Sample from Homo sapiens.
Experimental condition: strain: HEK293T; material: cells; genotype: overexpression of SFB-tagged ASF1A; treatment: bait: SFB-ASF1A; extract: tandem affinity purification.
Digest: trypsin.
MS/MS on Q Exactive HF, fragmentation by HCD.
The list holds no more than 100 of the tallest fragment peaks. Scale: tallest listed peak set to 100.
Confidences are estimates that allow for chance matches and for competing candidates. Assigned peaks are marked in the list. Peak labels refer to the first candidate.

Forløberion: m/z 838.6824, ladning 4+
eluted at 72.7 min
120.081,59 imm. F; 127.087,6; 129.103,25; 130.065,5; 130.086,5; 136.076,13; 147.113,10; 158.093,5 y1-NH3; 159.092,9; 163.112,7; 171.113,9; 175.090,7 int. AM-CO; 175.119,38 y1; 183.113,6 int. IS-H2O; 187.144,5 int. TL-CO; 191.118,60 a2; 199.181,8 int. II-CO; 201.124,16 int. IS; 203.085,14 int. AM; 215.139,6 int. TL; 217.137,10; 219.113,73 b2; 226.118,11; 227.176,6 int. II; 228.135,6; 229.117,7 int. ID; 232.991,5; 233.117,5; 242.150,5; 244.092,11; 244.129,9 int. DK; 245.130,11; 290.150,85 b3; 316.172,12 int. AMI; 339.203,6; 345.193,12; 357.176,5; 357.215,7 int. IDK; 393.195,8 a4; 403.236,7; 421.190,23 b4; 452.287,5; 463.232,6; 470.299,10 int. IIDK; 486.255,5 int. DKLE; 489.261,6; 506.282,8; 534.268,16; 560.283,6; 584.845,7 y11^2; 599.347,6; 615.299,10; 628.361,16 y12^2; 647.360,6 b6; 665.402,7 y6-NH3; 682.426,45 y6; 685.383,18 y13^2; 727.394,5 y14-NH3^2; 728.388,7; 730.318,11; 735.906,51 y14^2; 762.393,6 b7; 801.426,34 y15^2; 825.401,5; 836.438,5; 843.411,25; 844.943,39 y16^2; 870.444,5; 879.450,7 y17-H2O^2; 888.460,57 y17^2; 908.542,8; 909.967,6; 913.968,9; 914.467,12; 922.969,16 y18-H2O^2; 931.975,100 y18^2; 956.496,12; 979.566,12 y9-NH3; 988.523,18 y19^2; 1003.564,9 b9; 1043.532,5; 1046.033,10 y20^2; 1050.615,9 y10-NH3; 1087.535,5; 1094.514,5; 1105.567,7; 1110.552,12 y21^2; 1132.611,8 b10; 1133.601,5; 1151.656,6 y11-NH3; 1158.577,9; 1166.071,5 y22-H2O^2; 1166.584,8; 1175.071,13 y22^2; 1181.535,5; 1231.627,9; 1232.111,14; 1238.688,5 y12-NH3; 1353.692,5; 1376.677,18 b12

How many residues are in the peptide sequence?
Residue count: 31.

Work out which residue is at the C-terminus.
R, arginine.

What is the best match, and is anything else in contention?
#1 AFAMIIDKLEEDISSSMTNSTAASRPPVTLR: firm, 99%

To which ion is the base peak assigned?
m/z 931.975: y18^2, the last 18 residues (SSSMTNSTAASRPPVTLR), charge 2+.